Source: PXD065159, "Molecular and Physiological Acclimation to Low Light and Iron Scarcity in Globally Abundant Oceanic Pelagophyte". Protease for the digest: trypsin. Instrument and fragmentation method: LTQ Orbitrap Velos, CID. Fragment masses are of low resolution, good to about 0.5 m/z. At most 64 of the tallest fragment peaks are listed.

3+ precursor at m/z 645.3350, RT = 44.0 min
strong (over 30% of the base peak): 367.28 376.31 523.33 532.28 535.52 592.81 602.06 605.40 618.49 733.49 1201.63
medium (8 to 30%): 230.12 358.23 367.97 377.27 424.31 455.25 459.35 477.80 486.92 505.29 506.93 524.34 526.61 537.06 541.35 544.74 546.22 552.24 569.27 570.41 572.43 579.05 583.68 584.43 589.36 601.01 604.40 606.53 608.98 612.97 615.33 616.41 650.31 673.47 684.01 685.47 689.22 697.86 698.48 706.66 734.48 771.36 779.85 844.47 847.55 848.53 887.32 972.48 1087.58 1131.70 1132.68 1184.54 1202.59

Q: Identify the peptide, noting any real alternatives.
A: [+229.1629]-MGNTPNQDNPLM[+15.9949]K[+229.1629]
Reliability: very high
Competing matches: -

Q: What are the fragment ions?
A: y(4)^2+ 367.28, y(2) 523.33, y(4) 733.49, y(1) 376.31, y(3)-H2O 618.49, b(8)-H2O^2+ 535.52, b(9) 1201.63, a(4) 605.40, b(3) 532.28, y(5)^2+ 424.31, y(4) 13C 734.48, b(7)^2+ 486.92, b(11)^2+ 706.66, b(9) 13C 1202.59, y(2) 13C 524.34, b(8) 1087.58, b(6) 844.47, b(8)^2+ 544.74, y(5) 847.55, b(4)-H2O 615.33, y(1) 13C 377.27, b(7)-H2O^2+ 477.80, y(2)-H2O 505.29, b(7) 972.48, b(12)^2+ 779.85

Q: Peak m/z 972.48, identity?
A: Ion b(7) is the peak at m/z 972.48: the first 7 residues (MGNTPNQ), charge 1+.

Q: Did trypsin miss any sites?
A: Missed sites: 0.

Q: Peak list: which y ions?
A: y1, y2, y4 and y5.

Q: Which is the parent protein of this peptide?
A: Superoxide dismutase [Fe] (PECAL_4P05270, A0A8J2SSB3), residues 216 to 228.